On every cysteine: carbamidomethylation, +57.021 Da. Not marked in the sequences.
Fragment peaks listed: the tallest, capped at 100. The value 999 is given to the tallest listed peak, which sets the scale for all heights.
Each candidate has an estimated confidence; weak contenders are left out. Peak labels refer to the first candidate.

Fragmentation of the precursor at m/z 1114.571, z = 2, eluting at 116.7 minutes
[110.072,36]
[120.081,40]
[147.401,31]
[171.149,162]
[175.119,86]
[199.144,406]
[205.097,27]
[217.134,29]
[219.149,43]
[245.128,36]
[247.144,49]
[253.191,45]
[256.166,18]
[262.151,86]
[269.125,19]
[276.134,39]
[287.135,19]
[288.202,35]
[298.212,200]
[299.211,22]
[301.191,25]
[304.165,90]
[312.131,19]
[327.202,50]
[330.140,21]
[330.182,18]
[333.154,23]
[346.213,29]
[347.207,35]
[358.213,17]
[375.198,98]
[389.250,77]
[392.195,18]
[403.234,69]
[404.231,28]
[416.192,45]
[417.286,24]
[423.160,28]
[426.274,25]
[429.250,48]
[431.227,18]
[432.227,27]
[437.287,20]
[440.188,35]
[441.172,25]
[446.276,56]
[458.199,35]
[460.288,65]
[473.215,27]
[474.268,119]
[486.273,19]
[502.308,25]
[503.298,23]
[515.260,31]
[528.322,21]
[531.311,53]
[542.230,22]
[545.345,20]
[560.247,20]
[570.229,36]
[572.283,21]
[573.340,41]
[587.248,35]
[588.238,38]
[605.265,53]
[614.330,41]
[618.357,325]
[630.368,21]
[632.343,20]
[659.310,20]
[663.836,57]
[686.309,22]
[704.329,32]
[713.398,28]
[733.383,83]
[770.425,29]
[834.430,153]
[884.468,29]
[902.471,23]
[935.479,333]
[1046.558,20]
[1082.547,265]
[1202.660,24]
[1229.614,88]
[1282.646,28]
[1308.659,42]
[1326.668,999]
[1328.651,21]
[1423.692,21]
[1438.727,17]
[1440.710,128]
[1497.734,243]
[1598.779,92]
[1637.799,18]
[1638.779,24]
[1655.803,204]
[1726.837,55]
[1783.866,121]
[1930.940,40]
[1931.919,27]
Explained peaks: 175.12 (y1), 288.20 (y2), 389.25 (y3), 460.29 (y4), 618.36 (y6), 733.38 (y7), 834.43 (y8), 935.48 (y9), 1082.55 (y10), 1229.61 (y11), 1326.67 (y12), 663.84 (y12 2+), 1440.71 (y13), 1497.73 (y14), 1598.78 (y15), 1655.80 (y16), 1726.84 (y17), 1783.87 (y18), 1930.94 (y19), 199.14 (b2), 298.21 (b3), 573.34 (b6), 902.47 (b10), 1308.66 (y12-H2O), 1423.69 (y13-NH3), 1637.80 (y16-H2O), 1638.78 (y16-NH3), 713.40 (b8-H2O), 770.43 (b9-H2O), 884.47 (b10-H2O), 171.15 (a2), 545.35 (a6), 205.10 (int(FG)), 217.13 (int(PF-CO)), 219.15 (int(VF-CO)), 245.13 (int(PF)), 247.14 (int(VF)), 269.13 (int(GNP)), 276.13 (int(FGA)), 287.14 (int(GAGT)), 304.17 (int(VFG)), 330.14 (int(GTGN)), 333.15 (int(FGAG)), 346.21 (int(VVF)), 392.20 (int(PFF)), 403.23 (int(VVFG)), 416.19 (int(GNPF)), 120.08 (immonium F)
Top candidate: VVVFGAGTGNPFFTTDSAATLR - near certain
Elemental formula: C101H154N26O31; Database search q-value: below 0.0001; Protein match: Uridylate kinase (pyrH, A0AAI8QGE7); Residues: 126-147; Species: Helicobacter cinaedi

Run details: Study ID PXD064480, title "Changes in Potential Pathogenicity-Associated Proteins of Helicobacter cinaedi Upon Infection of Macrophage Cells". The analysed material came from Helicobacter cinaedi CCUG 18818 = ATCC BAA-847. Recorded for this sample: strain: ATCC BAA-847. The enzyme used for digestion was trypsin. Run on Q Exactive HF.